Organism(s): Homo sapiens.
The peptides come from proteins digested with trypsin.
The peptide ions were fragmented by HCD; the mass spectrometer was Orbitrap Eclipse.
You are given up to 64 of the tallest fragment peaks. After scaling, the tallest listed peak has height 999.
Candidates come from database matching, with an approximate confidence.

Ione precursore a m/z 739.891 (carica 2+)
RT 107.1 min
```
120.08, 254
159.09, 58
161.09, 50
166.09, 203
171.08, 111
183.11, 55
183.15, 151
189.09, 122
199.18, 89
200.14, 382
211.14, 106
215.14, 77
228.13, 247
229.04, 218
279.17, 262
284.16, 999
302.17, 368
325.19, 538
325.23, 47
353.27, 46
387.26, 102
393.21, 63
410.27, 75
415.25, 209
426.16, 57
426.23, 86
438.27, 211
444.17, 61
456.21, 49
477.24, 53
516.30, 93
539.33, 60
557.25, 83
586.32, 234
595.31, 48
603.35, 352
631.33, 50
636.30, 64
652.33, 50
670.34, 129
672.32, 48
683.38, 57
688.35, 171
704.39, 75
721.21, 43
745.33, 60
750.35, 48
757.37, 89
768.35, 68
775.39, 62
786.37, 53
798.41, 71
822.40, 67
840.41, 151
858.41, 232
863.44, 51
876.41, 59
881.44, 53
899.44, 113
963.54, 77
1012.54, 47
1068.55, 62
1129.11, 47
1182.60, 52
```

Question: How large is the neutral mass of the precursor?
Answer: 1477.767 Da [(m/z − 1.00728) × 2].

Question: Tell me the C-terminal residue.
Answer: Phenylalanine, i.e. F.

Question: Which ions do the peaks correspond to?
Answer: [(166.09, "y1"), (279.17, "y2"), (393.21, "y3"), (603.35, "y5"), (704.39, "y6"), (189.09, "b2"), (302.17, "b3"), (415.25, "b4"), (516.30, "b5"), (631.33, "b6"), (688.35, "b7"), (586.32, "y5-NH3"), (171.08, "b2-H2O"), (284.16, "b3-H2O"), (670.34, "b7-H2O"), (757.37, "b8-H2O"), (858.41, "b9-H2O"), (1068.55, "b11-H2O"), (1182.60, "b12-H2O"), (161.09, "a2"), (387.26, "a4"), (183.15, "internal PI-CO"), (200.14, "internal IN-CO"), (211.14, "internal PI"), (215.14, "internal TL"), (228.13, "internal IN"), (325.19, "internal PIN"), (426.23, "internal TPIN"), (438.27, "internal PINL"), (120.08, "immonium F")]

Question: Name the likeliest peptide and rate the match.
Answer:
1) STLITDGSTPINLF (0.99)

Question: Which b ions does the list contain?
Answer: b2, b3, b4, b5, b6 and b7.